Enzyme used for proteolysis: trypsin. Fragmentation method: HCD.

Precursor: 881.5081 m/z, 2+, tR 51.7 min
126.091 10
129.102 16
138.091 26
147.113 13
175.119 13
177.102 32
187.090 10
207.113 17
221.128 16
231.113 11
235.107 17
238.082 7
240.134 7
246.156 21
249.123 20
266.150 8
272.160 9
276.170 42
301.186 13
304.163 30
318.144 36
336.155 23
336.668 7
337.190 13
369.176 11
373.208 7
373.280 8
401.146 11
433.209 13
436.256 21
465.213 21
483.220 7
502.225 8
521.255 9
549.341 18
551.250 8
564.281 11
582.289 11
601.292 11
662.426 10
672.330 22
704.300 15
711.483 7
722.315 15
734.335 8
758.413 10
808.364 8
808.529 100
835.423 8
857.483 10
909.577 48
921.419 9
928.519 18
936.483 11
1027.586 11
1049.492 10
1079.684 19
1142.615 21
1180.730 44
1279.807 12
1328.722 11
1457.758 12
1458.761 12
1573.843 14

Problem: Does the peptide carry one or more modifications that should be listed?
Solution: Yes. On the peptide: acetylation on K7.

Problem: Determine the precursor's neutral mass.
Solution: The expression (m/z − 1.00728) × 2 evaluates to 1761.002 Da.

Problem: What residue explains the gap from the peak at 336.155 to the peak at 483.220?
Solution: The difference is 147.065, which corresponds to phenylalanine (F), residue mass 147.068.

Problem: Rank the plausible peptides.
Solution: SFTFVTK[Acetyl]TPPAAVLLK
Estimated probability: 0.90

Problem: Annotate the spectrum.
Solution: y8 at 808.53 | y9 at 909.58 | y11 at 1180.73 | b3-H2O at 318.14 | b3 at 336.16 | PPAAV internal at 436.26 | b4-H2O at 465.21 | y10 at 1079.68 | PPAAVL internal at 549.34 | b2 at 235.11 | a2 at 207.11 | y1-H2O at 129.10 | y1 at 147.11 | y12 at 1279.81 | b8-H2O at 936.48 | b5 at 582.29 | b5-H2O at 564.28 | K(ac)-NH3 immonium at 126.09 | y3 at 373.28 | b7-H2O at 835.42 | PPA internal at 266.15 | y7 at 711.48 | PAA internal at 240.13 | TK[Acetyl]T internal at 373.21 | b4 at 483.22

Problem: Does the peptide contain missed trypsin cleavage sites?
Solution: Missed sites: 0.

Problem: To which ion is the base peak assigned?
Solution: Peak at m/z 808.529, assigned y8: the last 8 residues (PPAAVLLK), charge 1+.

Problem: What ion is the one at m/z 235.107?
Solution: m/z 235.107: b2, the first 2 residues (SF), charge 1+.